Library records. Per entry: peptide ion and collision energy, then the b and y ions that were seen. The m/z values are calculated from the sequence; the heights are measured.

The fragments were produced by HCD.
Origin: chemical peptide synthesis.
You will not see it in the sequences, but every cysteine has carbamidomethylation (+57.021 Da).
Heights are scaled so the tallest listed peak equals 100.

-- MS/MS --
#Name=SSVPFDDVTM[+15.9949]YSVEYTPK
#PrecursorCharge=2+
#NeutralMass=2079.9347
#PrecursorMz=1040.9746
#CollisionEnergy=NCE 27
| Ion m/z | Intensity | annotation |
| ---: | ---: | ---: |
| 175.071 | 2.0 | b2 |
| 244.166 | 20.0 | y2 |
| 345.213 | 10.0 | y3 |
| 371.193 | 1.0 | b4 |
| 508.277 | 5.0 | y4 |
| 637.319 | 7.0 | y5 |
| 736.388 | 3.0 | y6 |
| 823.420 | 9.0 | y7 |
| 904.408 | 100.0 | y15++ |
| 953.943 | 7.0 | y16++ |
| 986.483 | 10.0 | y8 |
| 1133.518 | 8.0 | y9 |
| 1234.566 | 21.0 | y10 |
| 1333.634 | 5.0 | y11 |
| 1448.661 | 6.0 | y12 |
| 1563.688 | 9.0 | y13 |
| 1710.757 | 3.0 | y14 |

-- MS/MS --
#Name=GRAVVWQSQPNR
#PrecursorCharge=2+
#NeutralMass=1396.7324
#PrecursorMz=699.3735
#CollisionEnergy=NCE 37
| Ion m/z | Intensity | annotation |
| ---: | ---: | ---: |
| 175.119 | 79.0 | y1 |
| 214.130 | 37.0 | b2 |
| 285.167 | 16.0 | b3 |
| 384.235 | 18.0 | b4 |
| 386.215 | 42.0 | y3 |
| 483.304 | 34.0 | b5 |
| 514.273 | 9.0 | y4 |
| 601.305 | 32.0 | y5 |
| 669.383 | 21.0 | b6 |
| 729.364 | 35.0 | y6 |
| 797.442 | 26.0 | b7 |
| 884.474 | 22.0 | b8 |
| 915.443 | 100.0 | y7 |
| 1012.532 | 59.0 | b9 |
| 1014.512 | 72.0 | y8 |
| 1113.580 | 22.0 | y9 |
| 1184.617 | 64.0 | y10 |
| 1223.628 | 30.0 | b11 |

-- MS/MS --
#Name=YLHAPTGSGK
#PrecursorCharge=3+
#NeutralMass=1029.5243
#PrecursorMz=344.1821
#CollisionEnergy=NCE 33
| Ion m/z | Intensity | annotation |
| ---: | ---: | ---: |
| 146.087 | 3.0 | y3++ |
| 147.113 | 38.0 | y1 |
| 204.134 | 68.0 | y2 |
| 207.610 | 4.0 | b3++ |
| 243.129 | 1.0 | b4++ |
| 273.648 | 8.0 | y6++ |
| 277.155 | 2.0 | b2 |
| 291.166 | 46.0 | y3 |
| 348.188 | 80.0 | y4 |
| 377.696 | 18.0 | y8++ |
| 414.214 | 100.0 | b3 |
| 434.238 | 2.0 | y9++ |
| 449.235 | 46.0 | y5 |
| 485.251 | 26.0 | b4 |
| 546.288 | 46.0 | y6 |
| 582.303 | 2.0 | b5 |
| 617.325 | 35.0 | y7 |

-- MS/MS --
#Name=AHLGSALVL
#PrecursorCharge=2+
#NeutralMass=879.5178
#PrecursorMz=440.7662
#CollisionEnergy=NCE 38
| Ion m/z | Intensity | annotation |
| ---: | ---: | ---: |
| 132.102 | 63.0 | y1 |
| 209.103 | 100.0 | b2 |
| 231.170 | 20.0 | y2 |
| 322.187 | 58.0 | b3 |
| 379.209 | 16.0 | b4 |
| 466.241 | 25.0 | b5 |
| 537.278 | 94.0 | b6 |
| 650.362 | 37.0 | b7 |
| 749.430 | 1.0 | b8 |

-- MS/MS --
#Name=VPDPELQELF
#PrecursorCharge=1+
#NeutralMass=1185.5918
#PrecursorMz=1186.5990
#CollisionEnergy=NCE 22
| Ion m/z | Intensity | annotation |
| ---: | ---: | ---: |
| 536.271 | 3.0 | y4 |
| 538.251 | 11.0 | b5 |
| 649.356 | 1.0 | y5 |
| 651.335 | 25.0 | b6 |
| 779.393 | 32.0 | b7 |
| 875.451 | 34.0 | y7 |
| 908.436 | 53.0 | b8 |
| 990.478 | 5.0 | y8 |
| 1021.520 | 100.0 | b9 |
| 1087.531 | 9.0 | y9 |

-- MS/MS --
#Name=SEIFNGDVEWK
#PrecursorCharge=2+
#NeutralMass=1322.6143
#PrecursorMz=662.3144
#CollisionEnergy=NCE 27
| Ion m/z | Intensity | annotation |
| ---: | ---: | ---: |
| 147.113 | 6.0 | y1 |
| 217.082 | 86.0 | b2 |
| 330.166 | 31.0 | b3 |
| 333.192 | 19.0 | y2 |
| 462.235 | 9.0 | y3 |
| 477.234 | 4.0 | b4 |
| 497.735 | 3.0 | y8++ |
| 554.277 | 8.0 | y9++ |
| 561.303 | 10.0 | y4 |
| 591.277 | 1.0 | b5 |
| 676.330 | 4.0 | y5 |
| 733.352 | 31.0 | y6 |
| 847.394 | 66.0 | y7 |
| 994.463 | 100.0 | y8 |
| 1107.547 | 35.0 | y9 |